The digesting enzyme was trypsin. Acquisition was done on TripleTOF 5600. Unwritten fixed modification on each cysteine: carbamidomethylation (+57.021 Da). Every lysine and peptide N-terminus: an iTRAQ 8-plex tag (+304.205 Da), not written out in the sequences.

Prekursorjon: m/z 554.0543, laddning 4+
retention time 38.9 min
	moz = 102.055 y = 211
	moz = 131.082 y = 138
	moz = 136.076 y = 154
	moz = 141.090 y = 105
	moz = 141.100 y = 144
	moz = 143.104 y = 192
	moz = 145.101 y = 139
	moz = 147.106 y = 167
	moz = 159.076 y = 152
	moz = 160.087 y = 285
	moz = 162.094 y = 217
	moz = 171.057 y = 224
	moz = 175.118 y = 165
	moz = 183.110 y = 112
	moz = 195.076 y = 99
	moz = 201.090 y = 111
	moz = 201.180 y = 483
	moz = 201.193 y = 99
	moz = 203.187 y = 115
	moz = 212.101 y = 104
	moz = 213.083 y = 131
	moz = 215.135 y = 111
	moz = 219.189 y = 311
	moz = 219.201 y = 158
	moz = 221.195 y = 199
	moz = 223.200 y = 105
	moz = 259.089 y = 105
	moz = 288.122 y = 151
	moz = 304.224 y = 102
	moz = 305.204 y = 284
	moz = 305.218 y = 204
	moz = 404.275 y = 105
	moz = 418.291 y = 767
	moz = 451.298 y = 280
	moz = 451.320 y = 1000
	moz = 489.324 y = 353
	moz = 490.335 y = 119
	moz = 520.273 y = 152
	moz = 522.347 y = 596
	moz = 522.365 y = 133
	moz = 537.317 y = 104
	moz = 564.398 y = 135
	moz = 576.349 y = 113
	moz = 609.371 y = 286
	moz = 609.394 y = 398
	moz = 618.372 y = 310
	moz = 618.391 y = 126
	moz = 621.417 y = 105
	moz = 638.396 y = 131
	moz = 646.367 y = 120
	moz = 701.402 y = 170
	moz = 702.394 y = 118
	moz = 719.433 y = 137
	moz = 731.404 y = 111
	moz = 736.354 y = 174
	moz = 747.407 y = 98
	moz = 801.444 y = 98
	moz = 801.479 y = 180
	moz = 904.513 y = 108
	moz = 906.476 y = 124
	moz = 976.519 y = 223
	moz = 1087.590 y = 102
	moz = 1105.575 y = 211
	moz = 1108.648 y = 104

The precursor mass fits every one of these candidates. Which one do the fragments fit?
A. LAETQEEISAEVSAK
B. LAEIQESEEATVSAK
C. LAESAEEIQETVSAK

A, namely LAETQEEISAEVSAK. Matched b and y ions by option: 10 for A, 6 for B and 6 for C.

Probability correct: 99%
Identified fragments: 102.055 immonium E; 418.291 b(1); 451.320 y(1); 489.324 b(2); 522.347 y(2); 609.394 y(3); 618.372 b(3); 701.402 b(4)-H2O; 719.433 b(4); 976.519 b(6); 1105.575 b(7); 1108.648 y(8)